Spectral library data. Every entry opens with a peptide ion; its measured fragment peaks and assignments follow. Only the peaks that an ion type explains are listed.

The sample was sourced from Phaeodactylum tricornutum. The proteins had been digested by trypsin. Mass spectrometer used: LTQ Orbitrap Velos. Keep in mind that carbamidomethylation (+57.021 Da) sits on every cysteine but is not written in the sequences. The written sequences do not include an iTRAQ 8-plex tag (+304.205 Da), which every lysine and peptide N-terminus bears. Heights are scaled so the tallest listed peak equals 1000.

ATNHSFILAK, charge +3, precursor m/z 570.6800
110.071 ... 85 "imm H"; 364.701 ... 320 "b(4)++"; 376.248 ... 61 "b(1)"; 399.214 ... 132 "b(5)-H2O++"; 408.217 ... 692 "b(5)++"; 451.314 ... 338 "y(1)"; 472.747 ... 365 "b(6)-H2O++"; 481.753 ... 722 "b(6)++"; 522.353 ... 579 "y(2)"; 538.293 ... 1000 "b(7)++";
560.345 ... 114 "y(7)++"; 564.674 ... 648 "p-H2O+++"; 591.337 ... 116 "b(3)"; 594.837 ... 438 "b(8)++"; 630.356 ... 231 "b(9)++"; 635.437 ... 559 "y(3)"; 728.390 ... 56 "b(4)"; 748.520 ... 323 "y(4)"; 895.590 ... 270 "y(5)"; 982.619 ... 164 "y(6)"
Reliability: near certain

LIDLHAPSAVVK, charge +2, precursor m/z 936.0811
110.071 ... 209 "imm H"; 209.103 ... 81 "int. HA"; 238.119 ... 72 "int. APS-H2O"; 251.150 ... 39 "int. LH"; 256.129 ... 127 "int. APS"; 305.209 ... 200 "tag ion"; 322.187 ... 45 "int. LHA"; 355.197 ... 142 "int. PSAV"; 366.176 ... 62 "int. DLH"; 390.299 ... 128 "a(1)";
418.293 ... 746 "b(1)"; 437.211 ... 56 "int. DLHA"; 451.315 ... 349 "y(1)"; 479.260 ... 42 "int. IDLH"; 484.294 ... 84 "b(6)++"; 503.378 ... 49 "a(2)"; 531.376 ... 236 "b(2)"; 550.383 ... 166 "y(2)"; 567.336 ... 35 "b(8)-H2O++"; 646.403 ... 1000 "b(3)";
649.453 ... 58 "y(3)"; 731.491 ... 93 "a(4)"; 759.487 ... 432 "b(4)"; 868.552 ... 249 "a(5)"; 896.547 ... 361 "b(5)"; 904.575 ... 334 "y(6)"; 967.581 ... 223 "b(6)"; 975.609 ... 112 "y(7)"; 1340.774 ... 28 "y(10)"
Reliability: near certain